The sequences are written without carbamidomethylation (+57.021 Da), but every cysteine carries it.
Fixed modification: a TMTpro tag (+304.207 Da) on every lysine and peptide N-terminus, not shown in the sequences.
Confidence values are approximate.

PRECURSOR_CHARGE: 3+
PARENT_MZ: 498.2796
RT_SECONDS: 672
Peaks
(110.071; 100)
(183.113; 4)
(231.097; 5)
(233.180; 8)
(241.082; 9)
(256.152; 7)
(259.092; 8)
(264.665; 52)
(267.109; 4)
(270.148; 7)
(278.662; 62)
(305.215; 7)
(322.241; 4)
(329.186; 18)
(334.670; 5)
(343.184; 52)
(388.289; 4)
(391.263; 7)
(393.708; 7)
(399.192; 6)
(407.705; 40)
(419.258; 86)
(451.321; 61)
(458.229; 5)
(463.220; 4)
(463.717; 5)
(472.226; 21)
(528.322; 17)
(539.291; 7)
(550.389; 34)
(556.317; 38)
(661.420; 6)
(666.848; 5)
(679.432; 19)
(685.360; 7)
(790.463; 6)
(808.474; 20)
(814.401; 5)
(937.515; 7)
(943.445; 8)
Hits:
#1 NHEEEVK: high, 99%
Modified residues: only the fixed ones
Bonds covered: 6 of 6
Protein: Keratin, type I cytoskeletal 18 (KRT18, P05783)
Protein positions: 216-222
Order not fixed by the main ion series: none
Peak labels: {"imm H": 110.071, "int EE-CO": 231.097, "int EE-H2O": 241.082, "int EE": 259.092, "int HE": 267.109, "b2-NH3²⁺": 270.148, "b2²⁺": 278.662, "whole tag": 305.215, "b3-NH3²⁺": 334.670, "b3²⁺": 343.184, "a1": 391.263, "b4-NH3²⁺": 399.192, "b4²⁺": 407.705, "b1": 419.258, "y1": 451.321, "b5-H2O²⁺": 463.220, "b5-NH3²⁺": 463.717, "b5²⁺": 472.226, "a2": 528.322, "b2-NH3": 539.291, "y2": 550.389, "b2": 556.317, "y3-H2O": 661.420, "y3": 679.432, "b3": 685.360, "y4-H2O": 790.463, "y4": 808.474, "b4": 814.401, "y5": 937.515, "b5": 943.445}

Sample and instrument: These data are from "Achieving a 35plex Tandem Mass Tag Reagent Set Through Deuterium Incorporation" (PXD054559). The sample material stems from Homo sapiens. The sample: material: cells. The proteins were cleaved with trypsin. Fragmentation was carried out by HCD.